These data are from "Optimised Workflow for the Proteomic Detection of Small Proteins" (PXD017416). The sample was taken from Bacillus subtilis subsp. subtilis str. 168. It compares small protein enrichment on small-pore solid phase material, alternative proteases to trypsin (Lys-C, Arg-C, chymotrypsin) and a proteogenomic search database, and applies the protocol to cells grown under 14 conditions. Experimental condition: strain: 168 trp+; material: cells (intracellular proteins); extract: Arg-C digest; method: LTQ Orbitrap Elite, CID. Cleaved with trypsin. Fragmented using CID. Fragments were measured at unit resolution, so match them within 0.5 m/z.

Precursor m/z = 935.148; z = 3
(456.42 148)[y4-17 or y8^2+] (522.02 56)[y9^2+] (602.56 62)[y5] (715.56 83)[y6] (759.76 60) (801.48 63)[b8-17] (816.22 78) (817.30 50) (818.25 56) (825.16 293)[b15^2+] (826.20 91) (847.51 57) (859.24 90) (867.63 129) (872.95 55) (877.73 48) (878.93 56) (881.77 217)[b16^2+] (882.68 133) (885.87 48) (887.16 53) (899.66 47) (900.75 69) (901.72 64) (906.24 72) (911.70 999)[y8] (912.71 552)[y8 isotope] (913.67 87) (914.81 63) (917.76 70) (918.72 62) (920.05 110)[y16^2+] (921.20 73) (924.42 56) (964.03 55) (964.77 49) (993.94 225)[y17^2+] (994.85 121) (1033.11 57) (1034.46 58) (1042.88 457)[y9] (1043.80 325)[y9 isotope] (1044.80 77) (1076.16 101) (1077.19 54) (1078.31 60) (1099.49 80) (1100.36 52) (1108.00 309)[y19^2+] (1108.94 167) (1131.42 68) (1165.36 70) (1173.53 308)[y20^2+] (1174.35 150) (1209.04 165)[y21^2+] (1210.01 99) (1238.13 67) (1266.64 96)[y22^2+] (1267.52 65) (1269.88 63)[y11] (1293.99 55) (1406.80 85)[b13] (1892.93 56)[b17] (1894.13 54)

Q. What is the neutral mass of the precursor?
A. 2802.422 Da [(m/z − 1.00728) × 3].

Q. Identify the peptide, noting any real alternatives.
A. TGNDAMEVFEQALKNIMPVLEVKAR (confident, 99%)

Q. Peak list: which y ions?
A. y5, y6, y8, y9, y11, y16, y17, y19, y20, y21 and y22.

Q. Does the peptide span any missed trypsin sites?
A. 2 in total, after K14 and K23.